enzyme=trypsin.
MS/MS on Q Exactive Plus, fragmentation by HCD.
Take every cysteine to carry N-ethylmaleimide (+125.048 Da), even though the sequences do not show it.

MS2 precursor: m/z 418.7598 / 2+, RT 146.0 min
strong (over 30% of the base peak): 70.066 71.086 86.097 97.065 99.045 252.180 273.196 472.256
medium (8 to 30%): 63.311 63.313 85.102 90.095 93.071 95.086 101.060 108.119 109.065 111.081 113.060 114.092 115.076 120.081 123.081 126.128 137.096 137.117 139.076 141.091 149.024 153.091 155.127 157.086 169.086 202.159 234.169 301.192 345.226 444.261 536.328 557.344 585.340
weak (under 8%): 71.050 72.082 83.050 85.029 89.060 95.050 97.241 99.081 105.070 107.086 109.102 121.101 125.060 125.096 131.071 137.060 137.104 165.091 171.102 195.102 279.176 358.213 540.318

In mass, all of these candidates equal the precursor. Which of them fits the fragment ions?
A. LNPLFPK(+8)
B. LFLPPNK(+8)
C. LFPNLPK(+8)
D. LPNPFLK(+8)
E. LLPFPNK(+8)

C. Per candidate, the matched b and y ions number 3 for A, 1 for B, 5 for C, 1 for D and 1 for E.

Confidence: 90%
Marked peaks:
70.066  P immonium
86.097  L/I immonium
120.081  F immonium
137.117  y1-H2O+
155.127  y1+
234.169  y2-H2O+
252.180  y2+
358.213  b3+
444.261  a4+
472.256  b4+
557.344  a5+
585.340  b5+